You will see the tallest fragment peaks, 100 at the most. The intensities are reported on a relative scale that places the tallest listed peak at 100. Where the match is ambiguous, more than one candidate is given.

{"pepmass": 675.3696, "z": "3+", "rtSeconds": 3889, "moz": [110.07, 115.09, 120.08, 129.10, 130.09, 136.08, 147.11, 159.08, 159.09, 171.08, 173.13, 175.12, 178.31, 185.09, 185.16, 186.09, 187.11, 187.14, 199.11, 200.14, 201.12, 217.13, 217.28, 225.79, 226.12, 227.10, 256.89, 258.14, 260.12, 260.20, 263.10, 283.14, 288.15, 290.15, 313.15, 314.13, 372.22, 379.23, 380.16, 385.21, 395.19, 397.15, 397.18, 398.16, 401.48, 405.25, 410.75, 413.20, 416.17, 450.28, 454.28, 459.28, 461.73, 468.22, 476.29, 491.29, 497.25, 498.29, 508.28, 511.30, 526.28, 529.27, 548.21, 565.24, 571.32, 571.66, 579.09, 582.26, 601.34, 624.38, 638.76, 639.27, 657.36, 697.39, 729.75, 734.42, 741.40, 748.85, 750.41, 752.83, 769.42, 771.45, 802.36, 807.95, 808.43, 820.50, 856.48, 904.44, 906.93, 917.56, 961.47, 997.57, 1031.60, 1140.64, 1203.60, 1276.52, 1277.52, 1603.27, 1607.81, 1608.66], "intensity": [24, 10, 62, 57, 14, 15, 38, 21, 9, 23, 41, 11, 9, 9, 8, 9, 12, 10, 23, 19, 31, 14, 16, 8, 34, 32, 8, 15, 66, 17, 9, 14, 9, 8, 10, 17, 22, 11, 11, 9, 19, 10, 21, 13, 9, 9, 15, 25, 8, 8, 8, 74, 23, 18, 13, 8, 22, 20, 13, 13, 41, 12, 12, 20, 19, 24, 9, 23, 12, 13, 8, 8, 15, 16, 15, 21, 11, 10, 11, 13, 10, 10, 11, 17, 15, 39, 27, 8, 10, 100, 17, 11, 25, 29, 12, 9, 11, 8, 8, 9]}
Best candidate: PESVLPANNANPPVLGHGIK, 99%
PTMs: none | Chemical formula: C90H146N26O27 | Calculated mass: 2023.0851 Da | Precursor error: +0.9 ppm | Share of listed intensity explained: 40% | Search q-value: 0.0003 | Observed mass: 2023.087 Da | Order not shown by the fragments: P1-E2, P6-A10, P13-V14, H17-G18
Assigned peaks: imm H = 110.07; y1-H2O = 129.10; y1-NH3 = 130.09; y1 = 147.11; a2 = 199.11; b2 = 227.10; y2 = 260.20; int PAN = 283.14; b3 = 314.13; b4-H2O = 395.19; int PANN = 397.18; y8 2+ = 410.75; b4 = 413.20; y4 = 454.28; y9 2+ = 459.28; int PANNA = 468.22; a5 = 498.29; b5-H2O = 508.28; y5 = 511.30; b5 = 526.28; int PANNAN = 582.26; int PPVLGH = 601.34; y6 = 624.38; y15-NH3 2+ = 741.40; y8 = 820.50; y9 = 917.56; y10 = 1031.60
Probable co-eluting peptide: TVSPQPPPLAPFGAAKPSISQQKPQK [z=4] - b2 = 201.12; b3 = 288.15; y3 = 372.22; b4 = 385.21; y10 = 1140.64

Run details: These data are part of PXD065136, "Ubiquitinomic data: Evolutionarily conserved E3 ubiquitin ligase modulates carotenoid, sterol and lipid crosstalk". Origin (species): Phaffia rhodozyma. The proteins were cleaved with trypsin. MS/MS on Q Exactive HF-X, fragmentation by HCD.